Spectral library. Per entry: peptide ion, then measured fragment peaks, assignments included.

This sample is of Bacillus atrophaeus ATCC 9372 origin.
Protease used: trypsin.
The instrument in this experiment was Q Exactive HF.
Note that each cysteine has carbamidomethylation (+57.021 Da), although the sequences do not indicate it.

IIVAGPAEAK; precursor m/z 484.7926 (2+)
70.066	12	immonium P
72.081	30	immonium V
74.060	4	?
84.045	7	immonium E-H2O
84.081	40	immonium K-NH3
86.097	100	immonium L/I
88.040	3	?
94.851	3	?
101.071	5	?
110.071	13	?
120.081	18	?
129.102	42	y(1)-H2O
130.086	8	y(1)-NH3
136.076	7	?
147.113	14	y(1)
155.043	3	?
157.097	4	?
163.119	4	?
171.111	6	int(VA)
175.118	10	?
177.102	4	?
185.165	5	?
188.884	4	?
199.180	50	a(2)
200.140	4	y(2)-H2O
218.149	6	y(2)
227.175	32	b(2)
272.510	4	?
339.165	4	?
355.161	7	int(GPAE)
426.204	6	?
431.986	4	?
463.975	4	?
505.054	4	?
515.281	7	y(5)
572.305	16	y(6)
627.944	4	?
643.338	20	y(7)
739.424	4	?
742.410	38	y(8)
Confidence: firm

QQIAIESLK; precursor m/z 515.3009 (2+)
84.045	20	immonium E-H2O
84.081	12	immonium K-NH3
86.097	100	immonium L/I
101.071	11	a(1)
128.082	7	?
129.066	18	?
129.102	23	y(1)-H2O
130.086	14	y(1)-NH3
146.092	15	?
147.112	32	y(1)
157.133	8	int(IA-CO)
185.128	10	int(IA)
211.118	11	?
212.102	14	?
223.071	6	?
239.112	23	b(2)-H2O
240.097	40	b(2)-NH3
257.124	11	b(2)
260.196	11	y(2)
308.159	8	?
325.186	15	?
330.165	5	int(IES)
347.228	31	y(3)
352.197	7	b(3)-H2O
353.181	35	b(3)-NH3
383.193	8	?
423.235	11	b(4)-H2O
424.217	17	b(4)-NH3
458.257	11	y(4)-H2O
476.270	38	y(4)
496.276	8	?
497.783	10	?
506.295	90	p-H2O(2+)
536.319	10	b(5)-H2O
589.354	37	y(5)
660.391	76	y(6)
665.356	12	b(6)-H2O
734.377	10	?
752.393	12	b(7)-H2O
773.473	45	y(7)
Confidence: firm

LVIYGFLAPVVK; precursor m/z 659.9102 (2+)
102.055	5	?
110.071	6	?
120.081	28	immonium F
129.102	17	y(1)-H2O
130.087	6	y(1)-NH3
136.075	31	immonium Y
143.117	5	?
147.113	11	y(1)
157.133	4	?
159.092	7	?
159.112	24	?
175.119	8	?
185.164	71	a(2)
187.107	10	?
197.128	11	int(PV)
213.159	100	b(2)
242.284	4	?
246.180	11	y(2)
249.159	24	int(IY-CO)
277.153	12	int(IY)
296.196	10	int(PVV)
318.182	8	int(GFL)
326.243	19	b(3)
334.177	8	int(IYG)
368.158	5	int(YGF)
389.218	6	int(GFLA)
442.301	79	y(4)
481.242	4	int(IYGF)
513.338	23	y(5)
552.284	7	?
626.422	17	y(6)
721.359	6	?
748.387	5	?
773.486	11	y(7)
830.347	5	?
830.512	61	y(8)
849.456	5	?
993.572	48	y(9)
1035.529	4	?
1106.659	25	y(10)
Confidence: firm

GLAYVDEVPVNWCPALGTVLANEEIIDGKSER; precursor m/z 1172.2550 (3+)
242.150	33	b(3)
311.171	18	int(PVN)
344.146	12	int(VDE)
391.194	15	y(3)
405.211	14	b(4)
476.285	14	a(5)
497.250	10	int(PVNW)
504.282	13	b(5)
576.310	56	y(5)
629.281	10	?
657.276	18	int(PVNWC)
691.339	15	y(6)
730.338	9	b(7)-H2O
734.333	10	?
748.351	22	b(7)
804.415	12	y(7)
847.416	16	b(8)
1006.544	18	y(19)(2+)
1046.541	10	y(9)
1086.560	12	y(20)(2+)
1087.042	12	?
1096.535	19	?
1097.537	20	?
1167.553	10	?
1179.602	13	y(21)(2+)
1236.599	10	y(22)(2+)
1237.117	11	?
1289.640	18	y(11)
1334.657	100	y(24)(2+)
1360.670	21	y(12)
1384.201	10	y(25)(2+)
1385.193	13	?
1473.745	23	y(13)
1506.228	10	y(27)(2+)
1573.804	10	?
1645.815	12	?
1730.891	28	y(16)
1732.877	10	?
2012.067	46	y(19)
2173.071	11	?
Confidence: firm